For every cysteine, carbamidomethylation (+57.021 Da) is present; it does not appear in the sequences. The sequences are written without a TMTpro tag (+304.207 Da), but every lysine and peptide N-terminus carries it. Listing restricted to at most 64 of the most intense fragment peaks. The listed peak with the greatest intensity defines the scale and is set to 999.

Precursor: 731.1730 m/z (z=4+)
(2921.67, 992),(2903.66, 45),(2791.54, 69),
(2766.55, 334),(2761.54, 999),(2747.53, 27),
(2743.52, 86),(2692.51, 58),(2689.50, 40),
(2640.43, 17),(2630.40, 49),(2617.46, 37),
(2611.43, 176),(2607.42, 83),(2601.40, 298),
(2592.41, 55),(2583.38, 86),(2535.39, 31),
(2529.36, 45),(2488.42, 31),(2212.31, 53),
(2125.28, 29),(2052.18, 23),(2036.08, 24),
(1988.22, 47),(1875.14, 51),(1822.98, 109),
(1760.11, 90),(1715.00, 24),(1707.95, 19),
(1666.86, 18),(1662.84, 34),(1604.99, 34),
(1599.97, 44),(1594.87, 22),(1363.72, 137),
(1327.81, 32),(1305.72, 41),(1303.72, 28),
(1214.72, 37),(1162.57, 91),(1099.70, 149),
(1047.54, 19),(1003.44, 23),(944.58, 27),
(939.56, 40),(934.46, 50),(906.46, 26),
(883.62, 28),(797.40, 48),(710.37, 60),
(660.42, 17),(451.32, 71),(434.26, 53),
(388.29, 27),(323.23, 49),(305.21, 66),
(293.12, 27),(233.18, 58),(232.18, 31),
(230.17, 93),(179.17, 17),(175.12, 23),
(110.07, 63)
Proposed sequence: EFESHLDKLDSEKK
Confidence: firm
Mods: only the fixed ones | Formula: C106[13C]28H217N23[15N]8O39 | Error: -0.8 ppm | Matched intensity: 40% | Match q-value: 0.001 | Protein: N-lysine methyltransferase SMYD2 (SMYD2, A0A9F2R8V8) | Protein positions: 41-54 | Taxon: Python bivittatus | Precursor neutral mass: 2920.663 Da
Assigned peaks: {"110.07": "imm. H", "305.21": "intact tag", "434.26": "b_1+", "451.32": "y_1+", "710.37": "b_3+", "797.40": "b_4+", "883.62": "y_2+", "906.46": "a_5+", "934.46": "b_5+", "1047.54": "b_6+", "1099.70": "y_4+", "1162.57": "b_7+", "1214.72": "y_5+", "1327.81": "y_6+", "1594.87": "b_8+", "1707.95": "b_9+", "1760.11": "y_7+", "1822.98": "b_10+", "1875.14": "y_8+", "1988.22": "y_9+", "2125.28": "y_10+", "2212.31": "y_11+", "2488.42": "y_13+", "2921.67": "precursor+"}

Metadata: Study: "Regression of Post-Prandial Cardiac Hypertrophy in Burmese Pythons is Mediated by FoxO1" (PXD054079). Species of origin: Python bivittatus. Sample conditions: material: heart ventricle tissue; mixed: pooled feeding timepoints (TMT multiplex). Peptides were produced with trypsin as the protease. What were the spectra measured on? Q Exactive HF-X. Fragment m/z values are singly charged equivalents where a charge could be assigned, and as recorded otherwise.